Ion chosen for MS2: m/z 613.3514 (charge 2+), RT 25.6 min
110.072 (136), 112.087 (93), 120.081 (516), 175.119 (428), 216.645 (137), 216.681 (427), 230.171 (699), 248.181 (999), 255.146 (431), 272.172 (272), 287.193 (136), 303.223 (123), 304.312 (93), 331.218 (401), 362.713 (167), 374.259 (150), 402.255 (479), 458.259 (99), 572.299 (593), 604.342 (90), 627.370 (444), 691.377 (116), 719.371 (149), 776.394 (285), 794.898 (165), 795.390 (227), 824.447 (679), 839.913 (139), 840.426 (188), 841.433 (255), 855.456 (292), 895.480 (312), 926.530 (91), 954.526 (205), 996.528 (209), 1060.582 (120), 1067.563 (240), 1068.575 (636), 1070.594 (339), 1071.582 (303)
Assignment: (tmt)-TAPGAPMVPR
Assignment confidence: firm
Alternatives: none
Modified residues: a TMT 6/10/11-plex tag on the N-terminus; Chemical formula: C51[13C]4H93N14[15N]O14S; Share of listed intensity explained: 44%; Protein match: Spliceosome associated factor 3, U4/U6 recycling protein (Sart3, D3ZAS8); Position in protein: 907-916; Taxon: Rattus norvegicus; Neutral mass: 1224.688 Da
Peak identities:
  112.087 immonium R-NH3
  175.119 y1
  230.171 tag ion
  255.146 y2-NH3
  272.172 y2
  303.223 a1
  331.218 b1
  374.259 a2
  402.255 b2
  604.342 precursor-H2O++
  627.370 b5
  824.447 y8
  855.456 b7
  895.480 y9
  926.530 a8
  954.526 b8

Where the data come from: Organism(s): Rattus norvegicus. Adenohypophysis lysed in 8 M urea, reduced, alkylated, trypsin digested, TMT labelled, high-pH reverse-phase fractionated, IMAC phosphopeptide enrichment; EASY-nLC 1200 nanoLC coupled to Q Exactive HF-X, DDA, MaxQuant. The sample: material: adenohypophysis; multiplexed conditions: negative control and GnRH (gonadorelin) treated. enzyme=trypsin. The experiment used HCD for fragmentation.